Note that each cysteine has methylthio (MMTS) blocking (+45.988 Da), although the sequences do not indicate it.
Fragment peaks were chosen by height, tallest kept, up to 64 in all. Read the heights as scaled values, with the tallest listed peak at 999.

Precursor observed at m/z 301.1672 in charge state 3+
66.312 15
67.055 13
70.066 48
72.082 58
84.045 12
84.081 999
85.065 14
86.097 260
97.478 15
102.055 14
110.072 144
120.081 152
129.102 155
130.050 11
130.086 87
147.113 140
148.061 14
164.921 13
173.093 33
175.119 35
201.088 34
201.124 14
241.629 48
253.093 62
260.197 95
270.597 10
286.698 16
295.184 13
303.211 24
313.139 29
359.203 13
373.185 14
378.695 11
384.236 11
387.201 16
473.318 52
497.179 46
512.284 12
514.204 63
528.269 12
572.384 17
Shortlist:
  KFNHDIK (very strong, 98%)
PTMs: none; Theoretical neutral mass: 900.4818 Da; Bond coverage: 4 of 6; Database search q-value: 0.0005; Protein match: Ubiquitin-activating enzyme E1 1 (UBA1, P22515); Location: 683-689; Organism: Saccharomyces cerevisiae; Residues the ladder does not order: F2-N3, H4-D5
Fragment ions: 84.08 (immonium K-17), 86.10 (immonium L/I), 110.07 (immonium H), 120.08 (immonium F), 129.10 (y1-18), 130.09 (y1-17), 147.11 (y1), 260.20 (y2), 313.14 (b5-17^2), 373.19 (b3-17), 387.20 (y6^2), 512.28 (y4), 514.20 (int FNHD)

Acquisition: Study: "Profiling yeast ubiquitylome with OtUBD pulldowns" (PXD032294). Origin (species): Saccharomyces cerevisiae. Recorded for this sample: material: whole cell lysate, affinity pulldown eluate; medium: YPD; time: mid-exponential phase. Digested with trypsin. Instrument used: Q Exactive.